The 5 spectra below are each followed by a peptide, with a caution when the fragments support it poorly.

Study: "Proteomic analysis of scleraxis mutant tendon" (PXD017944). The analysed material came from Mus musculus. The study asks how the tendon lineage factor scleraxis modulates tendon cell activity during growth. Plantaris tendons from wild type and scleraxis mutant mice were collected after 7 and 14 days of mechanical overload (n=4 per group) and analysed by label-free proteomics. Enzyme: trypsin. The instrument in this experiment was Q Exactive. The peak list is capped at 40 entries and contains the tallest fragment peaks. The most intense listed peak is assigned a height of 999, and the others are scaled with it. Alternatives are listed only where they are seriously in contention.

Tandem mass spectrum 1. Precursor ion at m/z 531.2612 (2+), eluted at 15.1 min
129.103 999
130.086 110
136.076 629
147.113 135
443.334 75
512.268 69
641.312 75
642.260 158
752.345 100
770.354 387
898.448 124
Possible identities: {"YKEETIEK with a sodium ion in place of a proton (+21.982 Da) (unlocalised)": "90%"}
Annotated peaks: 129.103 [y1-18], 136.076 [immonium Y], 770.354 [y6], 147.113 [y1], 898.448 [y7], 130.086 [y1-17], 752.345 [y6-18], 641.312 [y5], 512.268 [y4]

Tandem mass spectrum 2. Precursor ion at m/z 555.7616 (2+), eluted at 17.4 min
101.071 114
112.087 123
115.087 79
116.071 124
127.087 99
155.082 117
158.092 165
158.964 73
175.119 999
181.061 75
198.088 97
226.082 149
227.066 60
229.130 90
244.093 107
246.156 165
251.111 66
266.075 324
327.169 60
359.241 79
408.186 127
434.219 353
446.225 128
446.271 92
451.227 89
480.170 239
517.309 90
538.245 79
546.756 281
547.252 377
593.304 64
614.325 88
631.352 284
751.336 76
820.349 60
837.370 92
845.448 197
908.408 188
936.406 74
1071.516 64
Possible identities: {"QDVDNASLAR and a sodium ion in place of a proton (+21.982 Da), position not fixed by the fragments": "90%"}
Taxon: Mus musculus
Annotated peaks: 175.119 [y1], 547.252 [prec-17^2+], 266.075 [b2], 631.352 [y6], 546.756 [prec-18^2+], 480.170 [b4], 845.448 [y8], 908.408 [a9], 158.092 [y1-17], 246.156 [y2], 112.087 [immonium R-17], 101.071 [a1], 446.271 [y4], 517.309 [y5], 229.130 [y2-17], 614.325 [y6-17], 359.241 [y3], 936.406 [b9]

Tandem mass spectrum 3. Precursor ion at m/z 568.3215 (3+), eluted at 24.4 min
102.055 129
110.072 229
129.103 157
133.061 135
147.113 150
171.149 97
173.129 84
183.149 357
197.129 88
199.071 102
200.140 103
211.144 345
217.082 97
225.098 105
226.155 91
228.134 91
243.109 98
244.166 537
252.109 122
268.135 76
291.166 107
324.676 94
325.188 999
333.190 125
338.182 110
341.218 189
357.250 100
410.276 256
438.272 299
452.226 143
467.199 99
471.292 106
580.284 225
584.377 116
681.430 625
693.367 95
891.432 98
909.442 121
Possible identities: {"LSHNQLSEIPLNLPK": "99%"}
Taxon: Mus musculus
Annotated peaks: 325.188 [internal PLN], 681.430 [y6], 244.166 [y2], 183.149 [internal IP-28], 211.144 [internal IP], 438.272 [internal IPLN], 110.072 [immonium H], 580.284 [b5], 341.218 [y6^2+], 129.103 [y1-18], 147.113 [y1], 452.226 [b4], 102.055 [immonium E], 252.109 [internal HN], 909.442 [b8], 584.377 [y5], 338.182 [b3], 471.292 [y4], 225.098 [internal SH], 200.140 [internal LN-28], 199.071 [internal SE-18], 357.250 [y3], 467.199 [internal SHNQ], 243.109 [internal NQ], 891.432 [b8-18], 217.082 [internal SE], 693.367 [b6], 228.134 [internal LN], 226.155 [y2-18], 173.129 [a2]

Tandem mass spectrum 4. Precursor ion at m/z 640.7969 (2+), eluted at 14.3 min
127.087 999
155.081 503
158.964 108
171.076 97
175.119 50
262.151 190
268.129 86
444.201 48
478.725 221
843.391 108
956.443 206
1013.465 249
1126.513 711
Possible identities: {"GPP(ox)GP(ox)P(ox)GPQGESR": "65%"}
Annotated peaks: 127.087 [a2], 1126.513 [y11], 155.081 [b2], 1013.465 [y10], 478.725 [y9^2+], 956.443 [y9], 262.151 [y2], 843.391 [y8], 171.076 [internal P(ox)G], 268.129 [b3], 175.119 [y1]

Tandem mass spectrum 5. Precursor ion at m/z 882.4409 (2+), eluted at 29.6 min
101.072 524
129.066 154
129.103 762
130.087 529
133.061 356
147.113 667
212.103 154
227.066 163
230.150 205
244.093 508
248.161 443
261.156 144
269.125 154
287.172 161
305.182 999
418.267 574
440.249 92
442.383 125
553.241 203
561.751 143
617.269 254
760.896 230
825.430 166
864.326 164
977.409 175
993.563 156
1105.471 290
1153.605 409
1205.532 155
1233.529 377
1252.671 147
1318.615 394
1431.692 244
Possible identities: unassigned